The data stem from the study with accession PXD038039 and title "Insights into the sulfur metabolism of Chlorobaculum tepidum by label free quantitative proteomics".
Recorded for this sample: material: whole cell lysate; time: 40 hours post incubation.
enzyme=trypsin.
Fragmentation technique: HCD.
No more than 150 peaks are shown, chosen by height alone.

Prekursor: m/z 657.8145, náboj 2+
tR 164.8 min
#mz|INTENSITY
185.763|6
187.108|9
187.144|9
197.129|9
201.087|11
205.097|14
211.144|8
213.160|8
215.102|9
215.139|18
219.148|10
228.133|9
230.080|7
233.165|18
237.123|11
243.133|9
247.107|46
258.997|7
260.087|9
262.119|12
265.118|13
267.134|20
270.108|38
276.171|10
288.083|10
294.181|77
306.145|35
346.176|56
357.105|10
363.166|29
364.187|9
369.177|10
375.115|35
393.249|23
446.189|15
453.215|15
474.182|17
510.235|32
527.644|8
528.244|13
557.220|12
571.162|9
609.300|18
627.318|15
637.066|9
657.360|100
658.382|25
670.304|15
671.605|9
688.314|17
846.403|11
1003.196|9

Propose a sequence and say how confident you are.
#1 SGDDVTLVGFGTF, probability 0.99

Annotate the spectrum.
375.115 b_4; 306.145 y_3-H2O; 510.235 y_5-H2O; 363.166 internal GFGT; 267.134 y_2; 609.300 y_6-H2O; 474.182 b_5; 688.314 b_7; 446.189 a_5; 670.304 b_7-H2O; 627.318 y_6; 453.215 y_4-H2O; 528.244 y_5; 262.119 internal GFG; 557.220 b_6-H2O; 357.105 b_4-H2O; 288.083 internal GDD; 260.087 b_3

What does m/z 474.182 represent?
That's b_5 at m/z 474.182, in other words the first 5 residues (SGDDV), charge 1+.

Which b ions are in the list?
b3, b4, b5 and b7.

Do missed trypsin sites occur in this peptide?
None.

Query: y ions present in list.
y2, y5 and y6.